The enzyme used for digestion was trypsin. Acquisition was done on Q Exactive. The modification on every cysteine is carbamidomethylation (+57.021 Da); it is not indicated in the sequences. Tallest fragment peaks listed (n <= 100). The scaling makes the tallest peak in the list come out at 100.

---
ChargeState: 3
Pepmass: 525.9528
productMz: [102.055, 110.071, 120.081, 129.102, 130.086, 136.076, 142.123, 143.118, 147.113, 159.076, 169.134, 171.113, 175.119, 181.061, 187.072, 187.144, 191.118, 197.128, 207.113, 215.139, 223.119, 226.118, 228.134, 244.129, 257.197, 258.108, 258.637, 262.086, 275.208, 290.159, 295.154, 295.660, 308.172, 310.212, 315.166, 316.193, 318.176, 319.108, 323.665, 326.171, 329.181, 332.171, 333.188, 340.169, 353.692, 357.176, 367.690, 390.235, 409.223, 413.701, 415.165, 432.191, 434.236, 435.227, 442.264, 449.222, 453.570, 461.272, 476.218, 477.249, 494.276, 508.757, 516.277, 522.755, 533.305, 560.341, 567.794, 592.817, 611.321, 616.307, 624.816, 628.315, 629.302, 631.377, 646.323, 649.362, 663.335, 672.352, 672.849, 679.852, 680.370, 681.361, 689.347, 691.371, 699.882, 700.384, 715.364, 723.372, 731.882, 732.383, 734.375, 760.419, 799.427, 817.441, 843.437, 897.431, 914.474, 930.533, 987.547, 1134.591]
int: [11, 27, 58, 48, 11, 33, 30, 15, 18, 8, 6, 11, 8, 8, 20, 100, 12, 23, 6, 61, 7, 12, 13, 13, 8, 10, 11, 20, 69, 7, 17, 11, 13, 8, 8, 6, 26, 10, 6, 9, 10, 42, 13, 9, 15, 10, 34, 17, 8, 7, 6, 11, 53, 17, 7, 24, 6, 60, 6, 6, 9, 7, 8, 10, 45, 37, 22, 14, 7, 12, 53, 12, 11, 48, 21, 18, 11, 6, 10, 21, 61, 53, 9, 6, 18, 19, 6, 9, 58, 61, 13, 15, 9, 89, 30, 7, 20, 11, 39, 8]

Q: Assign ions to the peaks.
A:
- 147.113: y1 +K
- 275.208: y2 +K
- 390.235: y3 +D
- 461.272: y4 +A
- 560.341: y5 +V
- 631.377: y6 +A
- 316.193: y6++
- 760.419: y7 +E
- 817.441: y8 +G
- 409.223: y8++
- 930.533: y9 +L
- 987.547: y10 +G
- 494.276: y10++
- 1134.591: y11 +M[Oxidation]
- 567.794: y11++
- 624.816: y12++ +N
- 681.361: y13++ +L
- 731.882: y14++ +T
- 215.139: b2 +IT
- 442.264: b4 +LN
- 646.323: b6 +M[Oxidation]G
- 129.102: y1-H2O
- 130.086: y1-NH3
- 257.197: y2-H2O
- 799.427: y8-H2O
- 592.817: y12-CH4SO++
- 616.307: y12-NH3++
- 649.362: y13-CH4SO++
- 672.352: y13-H2O++
- 672.849: y13-NH3++
- 699.882: y14-CH4SO++
- 723.372: y14-NH3++
- 197.128: b2-H2O
- 310.212: b3-H2O
- 628.315: b6-H2O
- 629.302: b6-NH3
- 187.144: a2
- 143.118: GL-CO internal
- 159.076: GE-CO internal
- 171.113: GL internal
- 187.072: GE internal
- 228.134: LN internal
- 244.129: DK internal
- 258.108: GEA internal
- 262.086: NM[Oxidation] internal
- 315.166: ADK internal
- 319.108: NM[Oxidation]G internal
- 329.181: TLN internal
- 357.176: GLGE internal
- 432.191: LNM[Oxidation]G internal
- 476.218: TLNM[Oxidation] internal
- 102.055: immonium E
- 700.384: y14-CH4SO++ isotope
- 732.383: y14++ isotope

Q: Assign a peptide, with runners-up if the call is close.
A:
  ITLNM[Oxidation]GLGEAVADKK [99%]

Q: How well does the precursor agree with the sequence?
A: The error is +1.8 ppm relative to the theoretical m/z of 525.9519.

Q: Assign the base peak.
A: At m/z 187.144: a2, corresponding to the first 2 residues (IT), charge 1+, minus CO.

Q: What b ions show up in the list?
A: b2, b4 and b6.